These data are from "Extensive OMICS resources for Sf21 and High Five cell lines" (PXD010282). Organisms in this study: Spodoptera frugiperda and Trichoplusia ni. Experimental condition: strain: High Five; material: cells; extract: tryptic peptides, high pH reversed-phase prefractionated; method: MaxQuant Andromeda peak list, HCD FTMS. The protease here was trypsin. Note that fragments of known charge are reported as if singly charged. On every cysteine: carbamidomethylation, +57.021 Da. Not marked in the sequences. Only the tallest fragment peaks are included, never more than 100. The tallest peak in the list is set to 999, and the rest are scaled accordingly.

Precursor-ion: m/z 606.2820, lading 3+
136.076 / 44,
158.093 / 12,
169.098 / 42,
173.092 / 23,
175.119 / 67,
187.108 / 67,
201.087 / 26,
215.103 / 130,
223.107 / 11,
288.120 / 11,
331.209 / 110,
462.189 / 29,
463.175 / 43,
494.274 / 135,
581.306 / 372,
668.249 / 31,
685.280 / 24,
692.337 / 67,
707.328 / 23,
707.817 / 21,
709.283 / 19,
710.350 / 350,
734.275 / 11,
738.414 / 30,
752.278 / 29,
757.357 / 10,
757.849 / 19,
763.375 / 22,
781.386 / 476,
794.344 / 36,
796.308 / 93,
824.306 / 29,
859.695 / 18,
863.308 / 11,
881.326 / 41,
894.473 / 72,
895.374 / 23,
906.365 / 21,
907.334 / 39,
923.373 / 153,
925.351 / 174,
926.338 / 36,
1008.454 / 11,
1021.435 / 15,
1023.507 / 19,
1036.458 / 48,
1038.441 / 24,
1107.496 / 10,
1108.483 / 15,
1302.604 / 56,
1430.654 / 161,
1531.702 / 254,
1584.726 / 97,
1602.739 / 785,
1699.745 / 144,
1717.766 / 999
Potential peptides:
1. VDATQEQELAESYGVR + a sodium ion in place of a proton (+21.982 Da) (site open) | 90%
Measured neutral mass: 1815.824 Da
Fragment matches: y(15)+ = 1717.766; y(14)+ = 1602.739; y(7)+ = 781.386; y(5)+ = 581.306; y(6)+ = 710.350; y(13)+ = 1531.702; y(12)+ = 1430.654; b(8)+ = 923.373; y(15)-H2O+ = 1699.745; y(4)+ = 494.274; b(2)+ = 215.103; y(3)+ = 331.209; y(14)-H2O+ = 1584.726; y(8)+ = 894.473; a(2)+ = 187.108; y(1)+ = 175.119; y(6)-H2O+ = 692.337; y(11)+ = 1302.604; b(9)+ = 1036.458; immonium Y = 136.076; internal AE = 201.087; internal AT = 173.092; a(8)+ = 895.374; y(7)-H2O+ = 763.375; y(9)+ = 1023.507; y(1)-NH3+ = 158.093; internal DAT = 288.120; y(13)-H2O++ = 757.357; b(10)+ = 1107.496